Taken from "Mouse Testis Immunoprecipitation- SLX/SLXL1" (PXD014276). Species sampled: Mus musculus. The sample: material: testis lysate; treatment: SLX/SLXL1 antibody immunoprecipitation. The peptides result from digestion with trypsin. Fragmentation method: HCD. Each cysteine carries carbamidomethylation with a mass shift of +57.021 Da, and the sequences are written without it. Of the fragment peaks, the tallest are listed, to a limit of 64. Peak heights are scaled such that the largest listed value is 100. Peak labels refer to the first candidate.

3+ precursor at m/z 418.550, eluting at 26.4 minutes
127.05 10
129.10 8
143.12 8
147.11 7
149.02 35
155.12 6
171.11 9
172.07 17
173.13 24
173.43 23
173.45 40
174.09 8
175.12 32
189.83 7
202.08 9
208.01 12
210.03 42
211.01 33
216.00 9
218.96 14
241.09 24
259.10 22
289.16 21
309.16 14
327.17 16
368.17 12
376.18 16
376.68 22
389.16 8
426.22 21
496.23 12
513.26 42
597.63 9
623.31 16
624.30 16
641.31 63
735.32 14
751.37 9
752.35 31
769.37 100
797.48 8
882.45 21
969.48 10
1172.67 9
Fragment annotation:
769.37	y6
641.31	y5
513.26	y4
175.12	y1
752.35	y6-NH3
241.09	internal-GNS-H2O
376.68	y6-NH3++
259.10	internal-GNS
882.45	y7
426.22	y3
289.16	y2
172.07	internal-GN
376.18	y6-H2O++
623.31	y5-H2O
496.23	y4-NH3
969.48	y8
202.08	internal-NS
751.37	y6-H2O
171.11	b2
143.12	a2
174.09	internal-NS-CO
Possible identities:
- LGNSIQQSHNR (0.99)
Formula: C50H84N20O18
Calculated mass: 1252.6272 Da
Matched intensity: 58%
Protein: Tripartite motif-containing 80 (Trim80, Q3V061)
Protein's organism: Mus musculus
Neutral mass: 1252.628 Da